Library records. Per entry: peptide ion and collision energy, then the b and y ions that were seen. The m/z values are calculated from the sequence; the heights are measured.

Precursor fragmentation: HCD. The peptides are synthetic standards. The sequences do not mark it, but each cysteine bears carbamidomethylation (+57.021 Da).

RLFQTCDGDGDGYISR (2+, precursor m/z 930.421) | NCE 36
175.119 23 y1
262.151 7 y2
270.192 2 b2
375.235 2 y3
417.261 4 b3
538.298 1 y4
545.319 7 b4
595.320 100 y5
646.367 2 b5
710.347 1 y6
767.368 50 y7
806.398 4 b6
921.425 57 b7
939.417 35 y9
1054.444 3 y10
1093.473 35 b9
1214.474 2 y11
1265.521 35 b11
1315.522 2 y12
1322.543 10 b12
1485.606 5 b13

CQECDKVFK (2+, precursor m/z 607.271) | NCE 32
147.113 81 y1
289.096 69 b2
294.181 100 y2
393.250 23 y3
398.705 4 y6++
418.139 30 b3
460.684 5 b7++
521.345 31 y4
527.255 5 y8++
534.218 2 b8++
578.170 8 b4
636.372 14 y5
693.197 18 b5
796.402 48 y6
821.292 13 b6
920.360 32 b7
925.445 88 y7
1053.503 7 y8
1067.428 16 b8

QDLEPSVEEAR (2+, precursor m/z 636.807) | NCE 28
175.119 2 y1
244.093 15 b2
246.156 5 y2
357.177 11 b3
375.199 3 y3
394.201 22 y7++
486.219 11 b4
504.241 6 y4
603.310 3 y5
690.342 5 y6
769.373 2 b7
787.394 100 y7
898.415 3 b8
916.437 16 y8
1029.521 14 y9
1144.548 4 y10

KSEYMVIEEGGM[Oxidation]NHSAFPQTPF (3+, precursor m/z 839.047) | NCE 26
166.086 4 y1
216.134 2 b2
263.139 100 y2
345.177 1 b3
364.187 13 y3
589.298 10 y5
639.281 2 b5
738.349 3 b6
811.353 2 b14++
851.433 2 b7
854.869 4 b15++
890.387 13 b16++
963.922 40 b17++
980.476 2 b8
1076.477 19 b19++
1109.518 5 b9
1127.001 22 b20++

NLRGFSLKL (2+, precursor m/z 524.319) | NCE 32
132.102 3 y1
228.134 1 b2
260.197 21 y2
384.235 4 b3
441.257 1 b4
458.772 3 b8++
588.325 7 b5
675.357 36 b6
788.441 100 b7
820.504 2 y7
916.536 7 b8

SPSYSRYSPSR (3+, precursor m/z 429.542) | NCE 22
185.092 14 b2
272.124 1 b3
359.204 3 y3
426.720 10 y7++
464.712 1 b8++
508.251 16 y8++
551.767 100 y9++
556.754 3 b10++
600.294 16 y10++

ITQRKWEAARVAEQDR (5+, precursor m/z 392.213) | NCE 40
175.119 100 y1
215.139 2 b2
274.127 1 y4++
290.146 20 y2
414.235 1 b10+++
418.204 19 y3
437.230 3 y7++
444.221 2 y11+++
472.749 11 y8++
499.299 3 b4
508.268 35 y9++
538.953 4 y13+++
547.247 10 y4
572.789 25 y10++
581.640 5 y14+++
618.284 18 y5
627.394 1 b5
665.829 8 y11++
717.353 12 y6
729.876 2 y12++